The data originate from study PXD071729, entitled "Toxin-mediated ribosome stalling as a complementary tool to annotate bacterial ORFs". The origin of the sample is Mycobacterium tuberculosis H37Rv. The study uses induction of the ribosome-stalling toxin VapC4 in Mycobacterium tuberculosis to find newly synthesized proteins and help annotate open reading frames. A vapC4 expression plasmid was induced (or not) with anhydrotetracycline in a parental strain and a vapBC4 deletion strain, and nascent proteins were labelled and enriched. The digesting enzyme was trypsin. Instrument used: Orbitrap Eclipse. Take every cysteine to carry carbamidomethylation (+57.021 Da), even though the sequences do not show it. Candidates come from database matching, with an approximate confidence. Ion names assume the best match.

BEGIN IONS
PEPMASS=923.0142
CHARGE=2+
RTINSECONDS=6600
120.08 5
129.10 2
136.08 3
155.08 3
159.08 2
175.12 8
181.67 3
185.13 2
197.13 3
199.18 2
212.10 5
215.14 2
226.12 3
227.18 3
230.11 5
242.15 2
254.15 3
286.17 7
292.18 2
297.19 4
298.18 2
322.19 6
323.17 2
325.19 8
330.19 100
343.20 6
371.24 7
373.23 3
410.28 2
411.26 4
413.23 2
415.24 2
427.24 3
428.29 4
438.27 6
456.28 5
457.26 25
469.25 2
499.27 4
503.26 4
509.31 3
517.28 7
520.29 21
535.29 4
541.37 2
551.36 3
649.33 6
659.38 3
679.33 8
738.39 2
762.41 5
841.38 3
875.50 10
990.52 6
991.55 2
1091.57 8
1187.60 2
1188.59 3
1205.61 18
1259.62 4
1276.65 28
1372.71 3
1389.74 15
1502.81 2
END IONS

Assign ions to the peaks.
y1 +R 175.12; y2 +F 322.19; y4 +PT 520.29; y5 +E 649.33; y6 +L 762.41; y7 +L 875.50; y8 +D 990.52; y9 +T 1091.57; y10 +N 1205.61; y11 +A 1276.65; y12 +L 1389.74; y13 +L 1502.81; b3 +AGT 230.11; b4 +L 343.20; b5 +L 456.28; y4-NH3 503.26; y10-H2O 1187.60; y10-NH3 1188.59; y11-NH3 1259.62; y12-NH3 1372.71; b3-H2O 212.10; b4-H2O 325.19; b5-H2O 438.27; b6-H2O 551.36; a5 428.29; int GT 159.08; int LA 185.13; int TL-H2O 197.13; int LL-CO 199.18; int TL 215.14; int LL 227.18; imm(F) 120.08

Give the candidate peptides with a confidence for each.
AGTLLLANTDLLEPTFR [99%]

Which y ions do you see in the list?
y1, y2, y4, y5, y6, y7, y8, y9, y10, y11, y12 and y13.

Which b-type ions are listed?
b3, b4 and b5.

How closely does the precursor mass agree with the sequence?
A theoretical m/z of 923.0095 puts the error at +5.1 ppm.